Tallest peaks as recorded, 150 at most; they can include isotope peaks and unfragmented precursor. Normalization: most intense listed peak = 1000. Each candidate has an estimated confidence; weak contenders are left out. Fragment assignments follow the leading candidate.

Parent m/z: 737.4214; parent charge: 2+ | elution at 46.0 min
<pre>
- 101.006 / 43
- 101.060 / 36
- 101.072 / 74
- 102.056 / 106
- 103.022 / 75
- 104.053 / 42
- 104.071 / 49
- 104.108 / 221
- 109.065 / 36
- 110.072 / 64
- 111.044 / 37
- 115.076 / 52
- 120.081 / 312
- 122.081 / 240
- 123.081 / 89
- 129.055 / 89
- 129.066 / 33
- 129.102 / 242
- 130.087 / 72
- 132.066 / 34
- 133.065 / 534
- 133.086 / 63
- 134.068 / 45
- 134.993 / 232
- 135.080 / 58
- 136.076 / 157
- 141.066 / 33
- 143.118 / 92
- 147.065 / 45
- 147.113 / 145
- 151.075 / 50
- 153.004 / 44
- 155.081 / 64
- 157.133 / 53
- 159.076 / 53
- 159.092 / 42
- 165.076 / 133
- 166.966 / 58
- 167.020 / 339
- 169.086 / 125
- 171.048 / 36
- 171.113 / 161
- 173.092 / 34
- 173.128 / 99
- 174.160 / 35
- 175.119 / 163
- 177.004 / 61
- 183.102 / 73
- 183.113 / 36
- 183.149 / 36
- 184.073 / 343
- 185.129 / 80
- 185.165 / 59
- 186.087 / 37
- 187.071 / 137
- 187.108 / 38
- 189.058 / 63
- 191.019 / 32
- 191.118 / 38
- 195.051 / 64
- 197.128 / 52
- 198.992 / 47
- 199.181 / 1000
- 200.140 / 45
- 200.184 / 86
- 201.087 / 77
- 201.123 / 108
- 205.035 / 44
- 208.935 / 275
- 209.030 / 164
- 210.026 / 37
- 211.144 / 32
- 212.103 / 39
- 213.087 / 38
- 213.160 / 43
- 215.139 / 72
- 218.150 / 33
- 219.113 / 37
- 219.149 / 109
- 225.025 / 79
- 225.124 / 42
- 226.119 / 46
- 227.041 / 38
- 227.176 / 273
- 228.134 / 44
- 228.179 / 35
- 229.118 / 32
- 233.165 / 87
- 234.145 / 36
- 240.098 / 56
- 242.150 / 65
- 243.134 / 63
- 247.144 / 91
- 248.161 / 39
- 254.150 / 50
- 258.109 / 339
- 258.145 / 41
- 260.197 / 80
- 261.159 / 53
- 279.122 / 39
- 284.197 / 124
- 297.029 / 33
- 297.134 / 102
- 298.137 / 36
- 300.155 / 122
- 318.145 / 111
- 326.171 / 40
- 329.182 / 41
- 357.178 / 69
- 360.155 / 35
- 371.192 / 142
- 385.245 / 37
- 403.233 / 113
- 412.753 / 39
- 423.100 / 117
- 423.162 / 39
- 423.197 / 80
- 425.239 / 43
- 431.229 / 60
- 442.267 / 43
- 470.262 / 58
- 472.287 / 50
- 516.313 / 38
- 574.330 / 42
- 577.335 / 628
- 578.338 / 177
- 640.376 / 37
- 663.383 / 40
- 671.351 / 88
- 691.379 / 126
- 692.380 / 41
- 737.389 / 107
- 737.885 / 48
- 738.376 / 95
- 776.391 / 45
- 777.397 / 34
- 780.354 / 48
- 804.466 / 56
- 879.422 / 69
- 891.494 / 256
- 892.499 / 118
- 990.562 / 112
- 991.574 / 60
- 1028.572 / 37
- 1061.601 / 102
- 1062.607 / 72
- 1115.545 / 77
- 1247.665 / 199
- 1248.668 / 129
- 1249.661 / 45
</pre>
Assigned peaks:
| m/z | ion |
|---|---|
| 147.113 | y1 +K |
| 260.197 | y2 +L |
| 577.335 | y5 +PGY |
| 691.379 | y6 +N |
| 804.466 | y7 +L |
| 891.494 | y8 +S |
| 990.562 | y9 +V |
| 1061.601 | y10 +A |
| 1247.665 | y12 +GE |
| 227.176 | b2 +LI |
| 284.197 | b3 +G |
| 129.102 | y1-H2O |
| 130.087 | y1-NH3 |
| 199.181 | a2 |
| 240.098 | internal-GEA-H2O |
| 258.109 | internal-GEA |
| 258.145 | internal-AVS |
| 300.155 | internal-IGE |
| 318.145 | internal-PGY |
| 357.178 | internal-GEAV |
| 371.192 | internal-IGEA |
| 431.229 | internal-PGYL |
| 102.056 | imm E |
| 136.076 | imm Y |
| 200.184 | a2 M+1 |
| 228.179 | b2 M+1 |
| 578.338 | y5 M+1 |
| 692.380 | y6 M+1 |
| 892.499 | y8 M+1 |
| 991.574 | y9 M+1 |
| 1062.607 | y10 M+1 |
| 1248.668 | y12 M+1 |
| 1249.661 | y12 M+2 |
Best candidate: LIGEAVSLNPGYLK
Confidence: almost certain
Modified residues: none | Formula: C68H112N16O20 | Monoisotopic mass: 1472.8239 Da | Cleavages seen: 10 of 13 | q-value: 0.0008 | Stretches of unproven order: P10-Y12

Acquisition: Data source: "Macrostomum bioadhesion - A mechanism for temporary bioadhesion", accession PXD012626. Taxon: Macrostomum lignano. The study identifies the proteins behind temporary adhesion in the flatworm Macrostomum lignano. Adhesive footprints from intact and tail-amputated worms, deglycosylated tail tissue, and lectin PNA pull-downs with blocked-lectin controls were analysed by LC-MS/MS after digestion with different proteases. Recorded for this sample: strain: DV1. Digestion: trypsin. Instrument = Q Exactive; fragmentation = HCD.